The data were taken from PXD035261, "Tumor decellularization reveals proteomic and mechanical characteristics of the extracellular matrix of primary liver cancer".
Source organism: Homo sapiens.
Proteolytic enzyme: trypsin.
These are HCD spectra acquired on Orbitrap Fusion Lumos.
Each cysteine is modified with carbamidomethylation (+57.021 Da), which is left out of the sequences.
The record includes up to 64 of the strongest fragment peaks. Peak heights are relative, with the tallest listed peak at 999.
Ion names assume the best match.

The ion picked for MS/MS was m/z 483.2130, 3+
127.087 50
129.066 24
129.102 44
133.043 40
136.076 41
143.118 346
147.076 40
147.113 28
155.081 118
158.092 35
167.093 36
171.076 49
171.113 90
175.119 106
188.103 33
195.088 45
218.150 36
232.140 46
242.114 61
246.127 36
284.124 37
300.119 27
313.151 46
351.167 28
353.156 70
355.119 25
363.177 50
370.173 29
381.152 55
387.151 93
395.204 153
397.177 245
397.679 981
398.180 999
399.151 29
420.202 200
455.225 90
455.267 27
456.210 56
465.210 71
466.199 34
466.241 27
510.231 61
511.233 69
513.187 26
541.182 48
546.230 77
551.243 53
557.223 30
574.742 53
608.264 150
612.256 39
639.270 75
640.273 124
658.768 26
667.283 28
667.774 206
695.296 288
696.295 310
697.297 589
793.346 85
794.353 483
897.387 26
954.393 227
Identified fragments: y1 175.119, y2 232.140, y3 363.177, y4 420.202, y5 551.243, y6 608.264, y7 695.296, y9 954.393, y10²⁺ 546.230, y11²⁺ 574.742, y13²⁺ 667.774, b2 171.113, b9 897.387, y1-NH3 158.092, y13-H2O²⁺ 658.768, a2 143.118, GH-CO internal 167.093, GH internal 195.088, GHC internal 355.119, GQ[+0.9840]GH internal 381.152, imm. C(cam) 133.043
Candidates, best first:
1) IGQ[+0.9840]GHCVSGMGMGR (99%)
Theoretical neutral mass: 1446.6166 Da | Error: +0.4 ppm | Matched intensity: 28% | Backbone bonds with an ion: 12 of 13 | Protein: Fibrillin-1 (FBN1, P35555) | Taxon: Homo sapiens | Neutral mass: 1446.617 Da | Order taken from the database: C6-V7